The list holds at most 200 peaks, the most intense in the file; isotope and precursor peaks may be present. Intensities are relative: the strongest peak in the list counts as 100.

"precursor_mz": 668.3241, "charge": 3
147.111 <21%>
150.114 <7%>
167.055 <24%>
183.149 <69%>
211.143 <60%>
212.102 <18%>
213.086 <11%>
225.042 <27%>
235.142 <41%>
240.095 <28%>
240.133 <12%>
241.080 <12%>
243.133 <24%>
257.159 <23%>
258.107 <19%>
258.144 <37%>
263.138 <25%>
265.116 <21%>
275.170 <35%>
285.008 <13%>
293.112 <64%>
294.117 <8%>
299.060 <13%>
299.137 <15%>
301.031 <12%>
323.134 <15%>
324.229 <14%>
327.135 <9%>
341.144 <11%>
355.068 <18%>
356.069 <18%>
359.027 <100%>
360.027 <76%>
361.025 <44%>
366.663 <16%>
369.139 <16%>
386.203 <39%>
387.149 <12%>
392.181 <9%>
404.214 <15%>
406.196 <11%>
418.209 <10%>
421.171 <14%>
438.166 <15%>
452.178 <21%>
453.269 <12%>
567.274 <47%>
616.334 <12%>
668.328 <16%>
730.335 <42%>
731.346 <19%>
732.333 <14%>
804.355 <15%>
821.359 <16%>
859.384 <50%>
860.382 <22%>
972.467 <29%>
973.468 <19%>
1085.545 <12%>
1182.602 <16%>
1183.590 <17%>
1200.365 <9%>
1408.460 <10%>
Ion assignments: y1 147.111, y2 275.170, y3 404.214, y4 567.274, y5 730.335, y6 859.384, y7 972.467, y8 1085.545, y9 1182.602, b2 263.138, b3 392.181, b7 821.359, y2-H2O 257.159, y2-NH3 258.144, y3-H2O 386.203, a2 235.142, parent+++ 668.328, PLI internal 324.229, EEQ-H2O internal 369.139, EEQ internal 387.149, IEY internal 406.196, YEQ internal 421.171, PLIE internal 453.269, PLIEY internal 616.334, y6 isotope 860.382, y7 isotope 973.468
ID: VYEEQTAPLIEYYEQK, very strong, 99%
Elemental formula: C92H135N19O31; Precursor error: -3.3 ppm; Intensity explained: 40%; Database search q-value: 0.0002; Protein match: Adenylate kinase (adk, A0A0K2G9N7); Taxon: Nitrospira moscoviensis; Order taken from the database: V1-Y2, E4-A7

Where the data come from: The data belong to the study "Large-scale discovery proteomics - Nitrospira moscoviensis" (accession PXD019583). The sample was obtained from Nitrospira moscoviensis. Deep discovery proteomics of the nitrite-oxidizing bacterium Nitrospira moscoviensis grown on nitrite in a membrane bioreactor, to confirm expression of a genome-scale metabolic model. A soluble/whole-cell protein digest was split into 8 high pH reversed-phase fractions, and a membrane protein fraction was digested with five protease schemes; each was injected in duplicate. Experimental condition: run type: fraction series; strain: M-1; genome: NZ_CP011801.1; material: cells; medium: NOB mineral salts medium with nitrite; setting: membrane bioreactor, steady state; extract: soluble protein fraction, high pH reversed-phase fractionated; fraction: high pH fraction 3. Digestion: trypsin. The mass spectrometer was Q Exactive.